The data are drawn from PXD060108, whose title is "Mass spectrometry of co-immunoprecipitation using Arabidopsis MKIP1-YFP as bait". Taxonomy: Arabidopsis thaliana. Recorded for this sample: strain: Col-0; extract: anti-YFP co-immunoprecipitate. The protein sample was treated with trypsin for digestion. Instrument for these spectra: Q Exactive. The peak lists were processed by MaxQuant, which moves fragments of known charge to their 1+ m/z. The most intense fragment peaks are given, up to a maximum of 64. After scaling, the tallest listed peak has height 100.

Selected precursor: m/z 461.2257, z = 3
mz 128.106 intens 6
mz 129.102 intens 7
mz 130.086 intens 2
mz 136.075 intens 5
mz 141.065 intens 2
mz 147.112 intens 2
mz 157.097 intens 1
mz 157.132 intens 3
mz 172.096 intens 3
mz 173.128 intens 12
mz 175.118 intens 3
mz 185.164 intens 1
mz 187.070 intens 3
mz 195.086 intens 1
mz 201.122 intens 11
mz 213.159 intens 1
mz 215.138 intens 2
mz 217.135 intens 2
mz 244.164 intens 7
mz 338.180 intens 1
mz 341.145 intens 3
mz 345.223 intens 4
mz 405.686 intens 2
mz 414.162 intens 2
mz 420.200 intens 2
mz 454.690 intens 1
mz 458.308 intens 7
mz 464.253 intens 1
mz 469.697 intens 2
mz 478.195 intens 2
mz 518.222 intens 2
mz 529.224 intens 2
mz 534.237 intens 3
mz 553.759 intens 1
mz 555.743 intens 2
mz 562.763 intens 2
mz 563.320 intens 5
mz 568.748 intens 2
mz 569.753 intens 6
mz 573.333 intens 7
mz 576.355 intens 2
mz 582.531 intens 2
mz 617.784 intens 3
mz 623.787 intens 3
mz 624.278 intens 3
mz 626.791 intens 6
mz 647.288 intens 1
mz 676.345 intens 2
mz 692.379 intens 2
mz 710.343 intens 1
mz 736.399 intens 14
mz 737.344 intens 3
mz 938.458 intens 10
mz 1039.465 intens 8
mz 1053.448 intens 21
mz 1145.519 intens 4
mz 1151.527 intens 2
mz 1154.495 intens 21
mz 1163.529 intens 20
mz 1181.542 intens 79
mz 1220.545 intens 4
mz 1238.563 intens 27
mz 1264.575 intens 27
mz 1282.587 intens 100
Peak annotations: no ion series assigned
Proposed sequence: no peptide assigned
Neutral mass: 1380.655 Da